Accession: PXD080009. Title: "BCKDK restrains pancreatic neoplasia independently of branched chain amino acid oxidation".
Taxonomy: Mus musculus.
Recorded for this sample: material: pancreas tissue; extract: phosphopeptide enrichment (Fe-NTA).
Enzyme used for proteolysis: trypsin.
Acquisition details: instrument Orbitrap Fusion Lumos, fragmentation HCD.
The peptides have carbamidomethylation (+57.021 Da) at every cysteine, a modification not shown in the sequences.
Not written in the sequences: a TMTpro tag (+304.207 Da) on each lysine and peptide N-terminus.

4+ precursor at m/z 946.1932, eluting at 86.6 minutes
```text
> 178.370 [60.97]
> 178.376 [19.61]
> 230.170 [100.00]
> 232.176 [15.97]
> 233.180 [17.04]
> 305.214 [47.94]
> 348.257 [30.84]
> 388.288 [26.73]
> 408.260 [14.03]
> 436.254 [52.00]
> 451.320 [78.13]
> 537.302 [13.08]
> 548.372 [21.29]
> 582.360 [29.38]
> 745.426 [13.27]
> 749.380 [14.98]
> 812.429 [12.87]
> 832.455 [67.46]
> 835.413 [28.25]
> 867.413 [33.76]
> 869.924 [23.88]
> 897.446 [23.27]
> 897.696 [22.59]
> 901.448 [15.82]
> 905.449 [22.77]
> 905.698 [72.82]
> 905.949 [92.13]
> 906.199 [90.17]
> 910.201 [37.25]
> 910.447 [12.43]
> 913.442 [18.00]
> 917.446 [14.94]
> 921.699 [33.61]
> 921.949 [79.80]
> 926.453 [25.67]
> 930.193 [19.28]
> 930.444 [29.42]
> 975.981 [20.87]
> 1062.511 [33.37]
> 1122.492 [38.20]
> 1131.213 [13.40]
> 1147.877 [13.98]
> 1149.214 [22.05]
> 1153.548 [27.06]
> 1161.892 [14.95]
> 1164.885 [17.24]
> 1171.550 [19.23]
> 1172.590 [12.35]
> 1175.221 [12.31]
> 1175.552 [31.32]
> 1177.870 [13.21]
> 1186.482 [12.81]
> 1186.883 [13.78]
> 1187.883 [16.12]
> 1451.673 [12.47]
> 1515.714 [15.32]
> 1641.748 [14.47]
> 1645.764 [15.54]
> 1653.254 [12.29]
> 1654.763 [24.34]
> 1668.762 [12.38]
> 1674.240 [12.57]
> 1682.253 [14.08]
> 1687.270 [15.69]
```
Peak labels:
- y1, 451.320
- y2, 582.360
- y3, 745.426
- y4, 832.455
- y6, 1062.511
- y8²⁺, 812.429
- b1, 436.254
- b2, 537.302
- b7, 1186.482
- b9²⁺, 867.413
- y11-H3PO4²⁺, 975.981
- b4-CH4SO, 749.380
- b7-CH4SO, 1122.492
- a1, 408.260
- precursor-H3PO4⁴⁺, 921.699
- precursor-CH4SO⁴⁺, 930.193
- cleaved tag, 305.214
- precursor-H3PO4⁴⁺+i, 921.949
- precursor-CH4SO⁴⁺+i, 930.444
Plausible peptides:
1. MTM[+15.9949]EEEDKDS[+79.9663]EEEKDDSYMK (confidence 99%)
Calculated mass: 3780.7451 Da
Precursor mass error: -0.4 ppm
Backbone bonds with an ion: 10 of 19
Precursor neutral mass: 3780.744 Da
Residues whose order the peaks leave open: M3-D7, K8-D9, S10-E12, E13-K14